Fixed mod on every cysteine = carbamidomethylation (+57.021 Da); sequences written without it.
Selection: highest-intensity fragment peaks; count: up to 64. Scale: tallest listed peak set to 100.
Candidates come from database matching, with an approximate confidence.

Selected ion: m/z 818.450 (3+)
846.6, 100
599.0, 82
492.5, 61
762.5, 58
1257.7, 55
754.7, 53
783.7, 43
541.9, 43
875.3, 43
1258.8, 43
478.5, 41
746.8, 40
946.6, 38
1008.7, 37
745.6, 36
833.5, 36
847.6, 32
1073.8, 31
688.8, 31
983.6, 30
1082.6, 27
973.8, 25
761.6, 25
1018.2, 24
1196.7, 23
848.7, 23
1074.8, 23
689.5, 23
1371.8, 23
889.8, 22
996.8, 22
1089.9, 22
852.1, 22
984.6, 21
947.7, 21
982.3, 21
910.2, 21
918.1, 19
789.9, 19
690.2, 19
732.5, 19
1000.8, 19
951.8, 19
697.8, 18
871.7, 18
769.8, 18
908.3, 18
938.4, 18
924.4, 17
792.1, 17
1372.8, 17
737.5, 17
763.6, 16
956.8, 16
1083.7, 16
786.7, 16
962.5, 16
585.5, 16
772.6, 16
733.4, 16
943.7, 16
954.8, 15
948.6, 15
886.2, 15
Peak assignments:
ion	m/z
b8 2+	492.5
b9 2+	541.9
b10 2+	599.0
b13-H2O 2+	745.6
b13 2+	754.7
y7	762.5
y7 M+1	763.6
y8	833.5
b15 2+	846.6
b16 2+	875.3
y17 2+	918.1
y9	946.6
y9 M+1	947.7
b18 2+	982.3
b8	983.6
b8 M+1	984.6
b19-H2O 2+	1008.7
b9	1082.6
b9 M+1	1083.7
b10	1196.7
y12	1257.7
y12 M+1	1258.8
y13	1371.8
y13 M+1	1372.8
Best match: ARDYLNLHVNPTLLAGLTALCK
Match confidence: 0.99
Lower-ranked matches: none found
Modifications: only the fixed ones | Formula: C109H181N31O31S | Monoisotopic mass: 2452.3260 Da | Share of listed intensity explained: 52% | Bond coverage: 9 of 21 | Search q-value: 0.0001 | From protein: Nucleoside diphosphate kinase homolog 5 (NME5, A0A8V0YTD8) | Species: Gallus gallus | Residues whose order the peaks leave open: A1-L5, N6-H8, P11-L13, L17-T18, A19-K22

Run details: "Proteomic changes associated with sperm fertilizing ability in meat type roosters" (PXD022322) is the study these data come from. This one is from Gallus gallus. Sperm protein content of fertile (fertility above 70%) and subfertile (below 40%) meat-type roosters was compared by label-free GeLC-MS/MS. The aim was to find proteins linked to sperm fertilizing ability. Recorded for this sample: material: spermatozoa. enzyme=trypsin. Instrument for these spectra: LTQ Orbitrap Velos. Expect fragment mass errors of up to 0.5 m/z.